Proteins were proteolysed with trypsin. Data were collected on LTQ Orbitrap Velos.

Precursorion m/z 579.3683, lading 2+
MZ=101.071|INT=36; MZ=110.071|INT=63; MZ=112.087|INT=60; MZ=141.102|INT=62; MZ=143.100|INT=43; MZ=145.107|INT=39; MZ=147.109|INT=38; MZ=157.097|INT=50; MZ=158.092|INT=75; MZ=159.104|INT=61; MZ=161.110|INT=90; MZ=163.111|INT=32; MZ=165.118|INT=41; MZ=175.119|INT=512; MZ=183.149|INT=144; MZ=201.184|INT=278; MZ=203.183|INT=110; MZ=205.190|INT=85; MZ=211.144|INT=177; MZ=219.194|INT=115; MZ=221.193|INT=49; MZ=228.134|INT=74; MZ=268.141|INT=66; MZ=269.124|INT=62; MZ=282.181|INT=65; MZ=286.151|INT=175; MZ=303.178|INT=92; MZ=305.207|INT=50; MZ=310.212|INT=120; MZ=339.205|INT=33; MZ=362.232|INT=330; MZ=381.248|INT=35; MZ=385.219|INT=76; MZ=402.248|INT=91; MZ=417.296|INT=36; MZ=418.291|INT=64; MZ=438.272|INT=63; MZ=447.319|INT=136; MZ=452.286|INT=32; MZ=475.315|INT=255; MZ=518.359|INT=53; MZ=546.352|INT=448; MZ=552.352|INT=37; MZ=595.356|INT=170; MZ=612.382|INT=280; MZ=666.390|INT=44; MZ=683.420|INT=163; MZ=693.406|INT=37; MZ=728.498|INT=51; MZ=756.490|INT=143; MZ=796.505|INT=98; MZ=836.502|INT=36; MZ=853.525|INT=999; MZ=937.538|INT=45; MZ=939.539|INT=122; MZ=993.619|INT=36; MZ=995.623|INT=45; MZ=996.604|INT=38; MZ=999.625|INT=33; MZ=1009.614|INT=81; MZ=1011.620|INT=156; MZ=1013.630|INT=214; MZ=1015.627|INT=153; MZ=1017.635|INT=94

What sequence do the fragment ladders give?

Charge 2+ and m/z 579.3683 put the neutral mass of the precursor at 1156.722 Da.

Here is the y series, read from the C-terminus and starting from water plus a proton (19.018):
y1 175.119: +156.101 = R
y2 303.178: +128.059 = Q
y3 402.248: +99.070 = V
y5 612.382: +210.134 = possibly L/I + P (order not shown)
y6 683.420: +71.038 = A
y7 796.505: +113.085 = L/I
Remaining mass between the last y ion and MH+: 361.22 = G with the terminal +304.21

For the b series, read from the N-terminus and start from a proton (1.007):
b1 362.232: +361.225 = G with the terminal +304.21
b2 475.315: +113.083 = L/I
b3 546.352: +71.037 = A
b5 756.490: +210.138 = possibly L/I + P (order not shown)
Remaining mass between the last b ion and MH+ - H2O: 383.23 = residues not identified by this step

The steps fix (+304.21)-GLA(210.138 Da)VQR, where a mass stands for residues that they leave open. I and L are not distinguished.

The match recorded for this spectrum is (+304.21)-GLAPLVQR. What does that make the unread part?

210.138: PL, 210.137 by calculation
The peptide's calculated mass is 1156.723 Da.

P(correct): 99%
Ions assigned: 175.119 (y1) | 303.178 (y2) | 402.248 (y3) | 612.382 (y5) | 683.420 (y6) | 796.505 (y7) | 362.232 (b1) | 475.315 (b2) | 546.352 (b3) | 756.490 (b5) | 158.092 (y1-NH3) | 286.151 (y2-NH3) | 385.219 (y3-NH3) | 595.356 (y5-NH3) | 666.390 (y6-NH3) | 447.319 (a2) | 518.359 (a3) | 728.498 (a5) | 183.149 (PL-CO internal) | 211.144 (PL internal) | 228.134 (VQ internal) | 282.181 (LAP internal) | 310.212 (PLV internal) | 381.248 (APLV internal) | 438.272 (PLVQ internal) | 101.071 (imm. Q) | 112.087 (imm. R-NH3)